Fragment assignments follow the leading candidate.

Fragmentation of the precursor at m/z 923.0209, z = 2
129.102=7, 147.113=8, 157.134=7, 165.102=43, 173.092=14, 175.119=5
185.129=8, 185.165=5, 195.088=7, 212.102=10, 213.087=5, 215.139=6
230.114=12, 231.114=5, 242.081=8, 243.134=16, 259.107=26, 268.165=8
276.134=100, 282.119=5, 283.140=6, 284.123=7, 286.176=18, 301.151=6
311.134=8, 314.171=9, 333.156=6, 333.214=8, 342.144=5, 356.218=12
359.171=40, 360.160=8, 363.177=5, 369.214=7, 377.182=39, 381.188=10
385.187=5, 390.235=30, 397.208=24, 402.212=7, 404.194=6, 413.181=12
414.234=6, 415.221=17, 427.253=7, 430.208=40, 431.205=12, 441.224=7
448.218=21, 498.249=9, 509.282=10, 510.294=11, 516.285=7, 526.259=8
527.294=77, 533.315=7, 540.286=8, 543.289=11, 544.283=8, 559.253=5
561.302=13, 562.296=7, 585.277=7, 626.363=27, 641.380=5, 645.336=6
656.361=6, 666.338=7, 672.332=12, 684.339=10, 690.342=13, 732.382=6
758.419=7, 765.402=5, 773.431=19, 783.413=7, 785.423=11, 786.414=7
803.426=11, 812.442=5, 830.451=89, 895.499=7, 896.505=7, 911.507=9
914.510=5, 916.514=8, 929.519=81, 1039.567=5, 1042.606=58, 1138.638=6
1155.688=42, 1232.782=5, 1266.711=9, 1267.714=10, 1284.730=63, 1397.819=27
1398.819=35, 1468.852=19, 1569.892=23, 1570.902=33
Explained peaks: 129.102 y1-H2O+, 147.113 y1+, 157.134 internal AI-CO, 173.092 internal TA, 185.129 internal AI, 195.088 internal HG, 212.102 internal QT-H2O, 215.139 internal IE-CO, 230.114 internal QT, 243.134 internal IE, 259.107 b2-NH3+, 268.165 internal TAI-H2O, 276.134 b2+, 282.119 internal HGS, 283.140 internal QTA-H2O, 286.176 internal TAI, 301.151 internal QTA, 314.171 internal AIE, 333.214 y3+, 356.218 internal IEL, 359.171 b3-H2O+, 377.182 b3+, 381.188 internal VHGS, 390.235 y4+, 414.234 internal QTAI, 415.221 internal TAIE, 427.253 internal AIEL, 430.208 b4-H2O+, 441.224 internal GFVH, 448.218 b4+, 509.282 y5-H2O+, 527.294 y5+, 543.289 b5-H2O+, 561.302 b5+, 626.363 y6+, 672.332 b6-H2O+, 690.342 b6+, 773.431 y7+, 785.423 b7-H2O+, 803.426 b7+, 812.442 y8-H2O+, 830.451 y8+, 911.507 y9-H2O+, 914.510 precursor-NH3++, 916.514 b8+, 929.519 y9+, 1042.606 y10+, 1155.688 y11+, 1266.711 y12-H2O+, 1267.714 y12-NH3+, 1284.730 y12+, 1397.819 y13+, 1398.819 y13+ isotope, 1468.852 y14+, 1569.892 y15+, 1570.902 y15+ isotope
Top hit: FQTAIELIVGFVHGSVK
Confidence in the match: 99%
Modified residues: none
Elemental formula: C87H137N21O23
Calculated monoisotopic mass: 1844.0196 Da
Precursor mass error: +4.1 ppm
Matched intensity: 78%
Residues whose order the peaks leave open: F1-Q2, S15-V16

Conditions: The biological material was derived from Salmonella enterica subsp. enterica serovar Cerro. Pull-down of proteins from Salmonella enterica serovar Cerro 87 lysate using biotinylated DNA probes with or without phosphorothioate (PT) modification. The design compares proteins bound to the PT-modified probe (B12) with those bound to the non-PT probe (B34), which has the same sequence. Digest: trypsin. MS used: Q Exactive.